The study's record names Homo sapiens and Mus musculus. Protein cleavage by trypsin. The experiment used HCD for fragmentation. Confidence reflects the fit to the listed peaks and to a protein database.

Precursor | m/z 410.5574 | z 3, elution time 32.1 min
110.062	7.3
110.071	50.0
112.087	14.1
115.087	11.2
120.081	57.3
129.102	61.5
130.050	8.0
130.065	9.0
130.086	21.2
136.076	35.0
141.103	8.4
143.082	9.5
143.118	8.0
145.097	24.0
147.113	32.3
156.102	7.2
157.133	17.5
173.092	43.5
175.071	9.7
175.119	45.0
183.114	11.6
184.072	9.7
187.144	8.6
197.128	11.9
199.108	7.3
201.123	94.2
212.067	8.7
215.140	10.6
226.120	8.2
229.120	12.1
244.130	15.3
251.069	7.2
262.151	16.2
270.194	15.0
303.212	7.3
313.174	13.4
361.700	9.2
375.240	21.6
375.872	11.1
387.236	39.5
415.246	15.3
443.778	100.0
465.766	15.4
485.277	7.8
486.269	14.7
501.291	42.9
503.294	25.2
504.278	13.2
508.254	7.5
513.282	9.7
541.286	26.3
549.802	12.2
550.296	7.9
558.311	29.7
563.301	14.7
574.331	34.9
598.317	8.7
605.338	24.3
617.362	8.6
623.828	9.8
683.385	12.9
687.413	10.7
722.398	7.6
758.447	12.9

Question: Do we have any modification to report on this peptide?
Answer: Modifications to report: none.

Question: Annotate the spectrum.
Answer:
112.087 imm(R-NH3)
175.119 y1
212.067 b2-NH3
244.130 y4-NH3++
262.151 y2
387.236 y6++
443.778 y7++
486.269 y4-H2O
501.291 y8++
504.278 y4
549.802 y9-NH3++
558.311 y9++
617.362 y5

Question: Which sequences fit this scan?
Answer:
#1 NNDIRLELSR, 0.99

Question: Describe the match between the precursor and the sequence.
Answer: Compared with the calculated m/z (410.5581), the error amounts to -1.6 ppm.

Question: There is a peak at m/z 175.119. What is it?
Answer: The peak at m/z 175.119 is the ion y1, which here means the last residue (R), charge 1+.